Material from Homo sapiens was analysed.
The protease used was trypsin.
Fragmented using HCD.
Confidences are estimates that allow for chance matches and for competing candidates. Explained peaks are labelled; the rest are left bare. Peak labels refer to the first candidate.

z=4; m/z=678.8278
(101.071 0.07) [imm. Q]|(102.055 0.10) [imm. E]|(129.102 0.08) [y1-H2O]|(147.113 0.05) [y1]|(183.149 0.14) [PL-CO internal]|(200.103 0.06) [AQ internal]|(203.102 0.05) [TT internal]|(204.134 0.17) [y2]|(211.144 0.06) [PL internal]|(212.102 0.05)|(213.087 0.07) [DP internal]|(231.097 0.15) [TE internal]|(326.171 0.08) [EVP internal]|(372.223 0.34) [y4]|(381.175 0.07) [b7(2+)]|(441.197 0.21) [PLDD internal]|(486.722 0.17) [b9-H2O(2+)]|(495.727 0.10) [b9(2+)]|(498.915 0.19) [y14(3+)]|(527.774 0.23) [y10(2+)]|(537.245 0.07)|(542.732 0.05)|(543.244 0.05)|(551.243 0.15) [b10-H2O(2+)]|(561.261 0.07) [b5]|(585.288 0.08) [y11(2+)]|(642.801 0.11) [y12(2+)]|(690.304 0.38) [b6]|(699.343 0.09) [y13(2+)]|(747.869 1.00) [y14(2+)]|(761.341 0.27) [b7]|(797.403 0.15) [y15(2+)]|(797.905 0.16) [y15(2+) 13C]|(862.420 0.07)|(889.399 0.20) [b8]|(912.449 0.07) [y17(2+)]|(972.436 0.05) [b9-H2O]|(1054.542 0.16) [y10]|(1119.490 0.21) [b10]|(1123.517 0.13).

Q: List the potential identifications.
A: DRTTSEAQTEVPLDDPDRAGWPAGK
Certainty: 0.99

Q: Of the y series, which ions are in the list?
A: y1, y2, y4, y10, y11, y12, y13, y14, y15 and y17.

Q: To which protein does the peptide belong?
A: ATP-binding cassette sub-family C member 6 (ABCC6, O95255), residues 898 to 922.